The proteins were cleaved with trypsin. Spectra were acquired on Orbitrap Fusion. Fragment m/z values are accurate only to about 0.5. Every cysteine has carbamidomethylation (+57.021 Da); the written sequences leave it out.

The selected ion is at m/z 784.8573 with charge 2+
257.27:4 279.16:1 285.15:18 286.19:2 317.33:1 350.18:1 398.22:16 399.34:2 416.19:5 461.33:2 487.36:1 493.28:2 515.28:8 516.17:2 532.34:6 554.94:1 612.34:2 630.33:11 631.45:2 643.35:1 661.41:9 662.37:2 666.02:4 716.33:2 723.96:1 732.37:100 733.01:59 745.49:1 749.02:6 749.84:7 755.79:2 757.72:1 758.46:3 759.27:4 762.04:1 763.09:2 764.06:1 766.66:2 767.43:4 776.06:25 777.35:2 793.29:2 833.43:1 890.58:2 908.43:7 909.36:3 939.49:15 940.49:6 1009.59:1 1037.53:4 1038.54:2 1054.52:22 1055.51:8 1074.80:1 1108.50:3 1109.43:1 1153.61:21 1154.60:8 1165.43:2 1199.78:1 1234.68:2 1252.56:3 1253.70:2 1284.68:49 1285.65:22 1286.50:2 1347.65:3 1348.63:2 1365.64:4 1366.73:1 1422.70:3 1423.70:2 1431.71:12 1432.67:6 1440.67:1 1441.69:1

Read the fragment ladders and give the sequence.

A precursor at m/z 784.8573 with charge 2+ means a neutral mass of 1567.700 Da.

From a start of water plus a proton (19.018), the y ions read from the C-terminal end:
y? 461.33: +442.31 = a stretch of undetermined residues
y? 532.34: +71.01 = A
y? 661.41: +129.07 = E
y? 939.49: +278.08 = tentatively D + Y, or F + M, or M + M(+15.99), order unknown
y? 1054.52: +115.03 = D
y? 1153.61: +99.09 = V
y? 1284.68: +131.07 = M
y? 1431.71: +147.03 = F
Spacing between the final y ion and MH+: 137.00 = H

Beginning at a proton (1.007), read the b ions from the N-terminus:
b2 285.15: +284.14 = tentatively F + H, or H + M(+15.99), or K/Q + R, order unknown
b3 416.19: +131.04 = M
b5 630.33: +214.14 = tentatively D + V, or L/I + T, order unknown
b7 908.43: +278.10 = tentatively D + Y, or F + M, or M + M(+15.99), order unknown
b9 1108.50: +200.07 = tentatively A + E, or L/I + S, or T + V, order unknown
b11 1252.56: +144.06 = tentatively G + S, order unknown
b12 1365.64: +113.08 = L/I
b13 1422.70: +57.06 = G
End of the b ladder to MH+ - H2O: 128.00 = K/Q

Sequence with mass gaps: HFMVD(278.10 Da)EA(144.06 Da)LG(K/Q). L = Leu or Ile.

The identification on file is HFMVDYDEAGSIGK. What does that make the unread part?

Gap 278.10 -> YD (278.090)
Gap 144.06 -> GS (144.053)
Its calculated mass is 1567.698 Da, and the precursor gives 1567.700.

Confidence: 0.99
Labelled peaks: 257.27 -> a_2, 285.15 -> b_2, 398.22 -> b_3-H2O, 399.34 -> b_3-H2O isotope, 416.19 -> b_3, 461.33 -> y_5, 532.34 -> y_6, 630.33 -> b_5, 631.45 -> b_5 isotope, 661.41 -> y_7, 662.37 -> y_7 isotope, 758.46 -> y_8-H2O, 776.06 -> prec-H2O²⁺, 908.43 -> b_7, 909.36 -> b_7 isotope, 939.49 -> y_9, 940.49 -> y_9 isotope, 1054.52 -> y_10, 1055.51 -> y_10 isotope, 1108.50 -> b_9, 1109.43 -> b_9 isotope, 1153.61 -> y_11, 1154.60 -> y_11 isotope, 1234.68 -> b_11-H2O, 1252.56 -> b_11, 1253.70 -> b_11 isotope, 1284.68 -> y_12, 1285.65 -> y_12 isotope, 1347.65 -> b_12-H2O, 1365.64 -> b_12, 1366.73 -> b_12 isotope, 1422.70 -> b_13, 1423.70 -> b_13 isotope, 1431.71 -> y_13, 1432.67 -> y_13 isotope